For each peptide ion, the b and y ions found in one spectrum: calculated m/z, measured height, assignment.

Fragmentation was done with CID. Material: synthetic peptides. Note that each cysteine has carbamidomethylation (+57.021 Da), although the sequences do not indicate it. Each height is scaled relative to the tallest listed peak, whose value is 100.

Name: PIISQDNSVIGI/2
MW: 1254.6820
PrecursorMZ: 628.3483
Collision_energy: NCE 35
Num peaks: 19
189.123 13 y2
211.144 4 b2
302.207 31 y3
324.228 15 b3
401.276 4 y4
411.260 2 b4
488.308 9 y5
539.319 11 b5
602.351 10 y6
654.346 4 b6
717.378 6 y7
768.389 12 b7
845.436 2 y8
855.421 6 b8
932.468 26 y9
954.489 100 b9
1045.552 1 y10
1067.573 72 b10
1124.595 23 b11

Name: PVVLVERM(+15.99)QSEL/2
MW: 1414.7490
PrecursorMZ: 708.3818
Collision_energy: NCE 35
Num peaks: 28
261.145 3 y2
296.197 15 b3
348.177 4 y3
390.189 1 y6++
397.250 1 b7++
409.281 19 b4
454.711 1 y7++
470.768 2 b8++
476.235 5 y4
504.245 6 y8++
508.349 20 b5
534.797 20 b9++
578.313 35 b10++
623.271 6 y5
637.392 14 b6
642.834 100 b11++
659.855 1 y11++
779.372 18 y6
793.493 14 b7
908.414 35 y7
940.528 12 b8
1007.483 28 y8
1068.587 32 b9
1120.567 18 y9
1155.619 23 b10
1219.635 14 y10
1284.662 2 b11
1318.703 1 y11

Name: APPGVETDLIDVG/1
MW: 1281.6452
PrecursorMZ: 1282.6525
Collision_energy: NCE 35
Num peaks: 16
403.219 1 y4
422.240 1 b5
516.303 1 y5
551.282 3 b6
631.330 1 y6
652.330 2 b7
732.377 1 y7
767.357 6 b8
861.420 1 y8
880.441 20 b9
960.488 1 y9
993.525 54 b10
1108.552 38 b11
1114.563 12 y11
1207.620 100 b12
1211.615 5 y12